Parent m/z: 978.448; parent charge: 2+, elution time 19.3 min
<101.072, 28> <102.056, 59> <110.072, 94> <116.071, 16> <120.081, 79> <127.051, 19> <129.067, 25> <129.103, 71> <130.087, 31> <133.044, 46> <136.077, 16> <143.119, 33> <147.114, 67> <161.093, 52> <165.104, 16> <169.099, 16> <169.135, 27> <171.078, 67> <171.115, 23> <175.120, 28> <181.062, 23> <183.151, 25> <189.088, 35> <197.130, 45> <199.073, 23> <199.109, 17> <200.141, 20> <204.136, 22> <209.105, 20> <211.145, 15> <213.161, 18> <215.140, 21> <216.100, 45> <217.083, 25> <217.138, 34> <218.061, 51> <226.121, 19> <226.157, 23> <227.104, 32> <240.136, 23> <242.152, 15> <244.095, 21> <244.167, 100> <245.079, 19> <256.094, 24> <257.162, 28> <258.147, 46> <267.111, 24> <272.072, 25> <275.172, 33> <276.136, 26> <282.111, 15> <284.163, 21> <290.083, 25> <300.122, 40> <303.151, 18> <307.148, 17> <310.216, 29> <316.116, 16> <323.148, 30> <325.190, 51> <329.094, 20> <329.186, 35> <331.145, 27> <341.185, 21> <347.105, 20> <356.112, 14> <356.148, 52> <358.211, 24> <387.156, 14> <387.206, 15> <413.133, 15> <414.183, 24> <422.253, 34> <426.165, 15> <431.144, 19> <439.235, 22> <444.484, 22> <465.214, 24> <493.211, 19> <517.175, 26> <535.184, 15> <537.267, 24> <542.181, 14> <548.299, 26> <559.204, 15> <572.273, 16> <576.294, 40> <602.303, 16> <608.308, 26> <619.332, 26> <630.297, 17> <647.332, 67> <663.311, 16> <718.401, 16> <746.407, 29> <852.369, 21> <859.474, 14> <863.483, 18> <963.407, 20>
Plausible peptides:
#1 TSEC(+57.02)GITNIQDEADFQK (confidence 0.90)
Modifications: carbamidomethylation on C4 | Molecular formula: C80H126N22O33S | Bond coverage: 7 of 16 | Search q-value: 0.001 | Source protein: Thioredoxin 2 (CSKR_108317, A0A8T1MRZ8) | Protein positions: 94-110 | Organism: Clonorchis sinensis | Precursor neutral mass: 1954.881 Da | Order not shown by the fragments: T1-S2, E3-G5, I6-Q10, D11-E12, D14-F15
Peak identities: Imm-Q (101.072), Imm-E (102.056), Imm-F (120.081), y1-H2O (129.103), y1-NH3 (130.087), Imm-C(cam) (133.044), y1 (147.114), a2 (161.093), b2-H2O (171.078), b2 (189.088), y2-H2O (257.162), y2-NH3 (258.147), y2 (275.172), b3-H2O (300.122), internal DEA (316.116), internal EC(+57.02)G-H2O (329.094), internal ITN (329.186), internal C(+57.02)GI (331.145), internal EC(+57.02)G (347.105), internal DEAD (431.144), b5-H2O (517.175), b5 (535.184), y4 (537.267), y5 (608.308), y7 (852.369), y8-NH3 (963.407)

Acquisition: The study covers Rattus norvegicus and Clonorchis sinensis. Proteins in urea lysis buffer were acetone precipitated, reduced, alkylated and trypsin digested, then desalted on Strata X SPE. NanoLC (EASY-nLC 1000, C18) coupled to an LTQ Orbitrap Elite, data-dependent top-20 HCD. The sample: time: adult stage. The digesting enzyme was trypsin. These spectra were measured on LTQ Orbitrap Elite.